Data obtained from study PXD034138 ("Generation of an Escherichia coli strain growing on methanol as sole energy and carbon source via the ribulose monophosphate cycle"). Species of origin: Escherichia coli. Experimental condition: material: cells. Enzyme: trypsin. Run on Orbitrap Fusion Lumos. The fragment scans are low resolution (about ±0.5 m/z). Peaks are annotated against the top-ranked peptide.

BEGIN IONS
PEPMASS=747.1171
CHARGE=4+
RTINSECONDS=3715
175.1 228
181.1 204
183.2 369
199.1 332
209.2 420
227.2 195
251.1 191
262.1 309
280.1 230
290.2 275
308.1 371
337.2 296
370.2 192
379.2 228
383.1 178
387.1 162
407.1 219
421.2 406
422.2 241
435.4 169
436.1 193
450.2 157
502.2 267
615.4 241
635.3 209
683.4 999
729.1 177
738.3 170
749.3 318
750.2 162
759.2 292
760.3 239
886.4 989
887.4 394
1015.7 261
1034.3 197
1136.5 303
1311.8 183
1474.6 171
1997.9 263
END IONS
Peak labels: 175.1: y1+ +R; 450.2: y4+ +GAF; 635.3: y6+ +GQ; 749.3: y7+ +N; 886.4: y8+ +H; 1136.5: y10+ +HI; 1474.6: y13+ +PLQ; 738.3: y13++; 209.2: b2+ +HA; 308.1: b3+ +V; 421.2: b4+ +I; 337.2: b6++ +HN; 502.2: b9++ +QSN[Deamidated]; 290.2: b3-H2O+; 615.4: b12-H2O++; 181.1: a2+; 280.1: a3+ or b5++; 750.2: y7+ isotope
Top hit: HAVIHNQSN[Deamidated]GSTYTPLQHIHNGQGAFR
Estimated probability: 0.55
Other contenders: HAVIHN[Deamidated]QSNGSTYTPLQHIHNGQGAFR (confidence 0.25); other (confidence 0.20)
Same sequence; the site is what is uncertain.
Source protein: 2-oxoglutarate dehydrogenase E1 component (sucA, P0AFG5) | Measured neutral mass: 2984.439 Da